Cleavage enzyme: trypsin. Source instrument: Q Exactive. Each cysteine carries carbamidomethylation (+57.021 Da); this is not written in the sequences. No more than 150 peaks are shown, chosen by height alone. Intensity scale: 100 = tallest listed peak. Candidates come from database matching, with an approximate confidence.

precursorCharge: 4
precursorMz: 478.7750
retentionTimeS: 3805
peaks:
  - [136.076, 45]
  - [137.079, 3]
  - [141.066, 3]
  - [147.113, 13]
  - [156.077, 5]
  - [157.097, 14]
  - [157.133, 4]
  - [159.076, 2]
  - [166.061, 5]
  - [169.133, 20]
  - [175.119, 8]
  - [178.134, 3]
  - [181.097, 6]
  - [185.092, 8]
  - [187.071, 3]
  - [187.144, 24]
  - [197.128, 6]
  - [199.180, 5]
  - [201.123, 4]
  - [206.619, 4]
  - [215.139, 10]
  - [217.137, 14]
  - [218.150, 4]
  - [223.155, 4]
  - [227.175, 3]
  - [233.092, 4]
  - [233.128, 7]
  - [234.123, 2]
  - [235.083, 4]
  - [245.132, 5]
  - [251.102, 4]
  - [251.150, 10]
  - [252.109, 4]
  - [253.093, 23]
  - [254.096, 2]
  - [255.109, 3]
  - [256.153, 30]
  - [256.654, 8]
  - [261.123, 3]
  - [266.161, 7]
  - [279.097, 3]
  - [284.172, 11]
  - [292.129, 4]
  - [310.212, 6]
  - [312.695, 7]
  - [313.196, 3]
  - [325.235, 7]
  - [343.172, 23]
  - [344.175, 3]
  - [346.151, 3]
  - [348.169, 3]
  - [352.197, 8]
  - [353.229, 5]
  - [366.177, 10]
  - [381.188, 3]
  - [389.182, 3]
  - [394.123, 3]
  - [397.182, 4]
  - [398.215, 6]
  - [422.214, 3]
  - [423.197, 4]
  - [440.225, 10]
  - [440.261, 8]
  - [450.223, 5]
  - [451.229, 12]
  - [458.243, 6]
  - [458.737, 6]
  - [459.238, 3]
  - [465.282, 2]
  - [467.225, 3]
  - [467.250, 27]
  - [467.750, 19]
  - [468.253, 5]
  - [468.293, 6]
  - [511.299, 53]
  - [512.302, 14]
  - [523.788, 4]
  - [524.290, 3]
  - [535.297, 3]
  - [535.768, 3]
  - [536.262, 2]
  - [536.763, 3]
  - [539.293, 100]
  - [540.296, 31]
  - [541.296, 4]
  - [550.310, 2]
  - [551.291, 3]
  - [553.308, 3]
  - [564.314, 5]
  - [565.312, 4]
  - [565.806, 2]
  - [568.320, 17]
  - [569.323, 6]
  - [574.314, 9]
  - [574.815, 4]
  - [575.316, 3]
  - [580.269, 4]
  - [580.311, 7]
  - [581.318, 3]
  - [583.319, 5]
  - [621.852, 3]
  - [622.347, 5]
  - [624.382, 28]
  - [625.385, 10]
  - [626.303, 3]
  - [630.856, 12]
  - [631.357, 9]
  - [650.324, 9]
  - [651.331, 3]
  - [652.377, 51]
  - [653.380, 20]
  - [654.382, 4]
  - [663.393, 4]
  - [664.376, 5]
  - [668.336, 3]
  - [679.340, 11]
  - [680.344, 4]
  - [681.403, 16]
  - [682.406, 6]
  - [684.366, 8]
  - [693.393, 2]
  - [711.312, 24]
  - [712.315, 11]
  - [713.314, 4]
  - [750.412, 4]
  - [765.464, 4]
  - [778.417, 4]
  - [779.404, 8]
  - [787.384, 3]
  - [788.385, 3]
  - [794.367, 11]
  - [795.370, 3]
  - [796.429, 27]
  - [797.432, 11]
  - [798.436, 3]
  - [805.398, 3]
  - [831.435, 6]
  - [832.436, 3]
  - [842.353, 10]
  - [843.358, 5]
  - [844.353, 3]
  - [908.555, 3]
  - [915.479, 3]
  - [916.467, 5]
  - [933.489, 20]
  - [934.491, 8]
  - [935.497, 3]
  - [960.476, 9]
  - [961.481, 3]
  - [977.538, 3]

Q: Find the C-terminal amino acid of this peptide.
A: K (lysine).

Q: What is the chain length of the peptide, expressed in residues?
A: Length: 17 residues.

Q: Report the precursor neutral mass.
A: From (m/z − 1.00728) × 4 we get 1911.071 Da.

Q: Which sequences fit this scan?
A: ADRPVILTIHDIGLNHK
Probability: 0.99

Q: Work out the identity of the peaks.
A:
147.113  y1
159.076  a2
169.133  internal PV-CO
187.071  b2
187.144  internal LT-CO
197.128  internal PV
199.180  internal IL-CO
215.139  internal LT
223.155  internal IH-CO
227.175  internal IL
251.150  internal IH
252.109  internal NH
253.093  internal HD
254.096  internal HD isotope
256.153  y4++
256.654  y4++ isotope
266.161  y2-H2O
284.172  y2
310.212  internal PVI
343.172  b3
344.175  b3 isotope
352.197  internal TIH
353.229  internal RPV
366.177  internal IHD
381.188  y3-NH3
398.215  y3
422.214  b4-H2O
423.197  b4-NH3
440.225  b4
458.243  y8-H2O++
458.737  y8-NH3++
459.238  y8-NH3++ isotope
465.282  internal LTIH
467.225  internal TIHD
467.250  y8++
467.750  y8++ isotope
468.253  internal DRPV
511.299  y4
512.302  y4 isotope
523.788  y9++
524.290  y9++ isotope
539.293  b5
540.296  b5 isotope
541.296  b5 2nd isotope
551.291  y5-NH3
565.806  y10-NH3++
568.320  y5
569.323  y5 isotope
574.314  y10++
574.815  y10++ isotope
575.316  y10++ 2nd isotope
621.852  y11-H2O++
622.347  y11-NH3++
624.382  a6
625.385  a6 isotope
630.856  y11++
631.357  y11++ isotope
652.377  b6
653.380  b6 isotope
654.382  b6 2nd isotope
664.376  y6-NH3
681.403  y6
682.406  y6 isotope
765.464  b7
778.417  y7-H2O
779.404  y7-NH3
796.429  y7
797.432  y7 isotope
798.436  y7 2nd isotope
915.479  y8-H2O
916.467  y8-NH3
933.489  y8
934.491  y8 isotope
935.497  y8 2nd isotope

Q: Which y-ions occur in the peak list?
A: y1, y2, y3, y4, y5, y6, y7, y8, y9, y10 and y11.

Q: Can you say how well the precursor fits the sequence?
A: By calculation the m/z is 478.7745, which means an error of +1.0 ppm.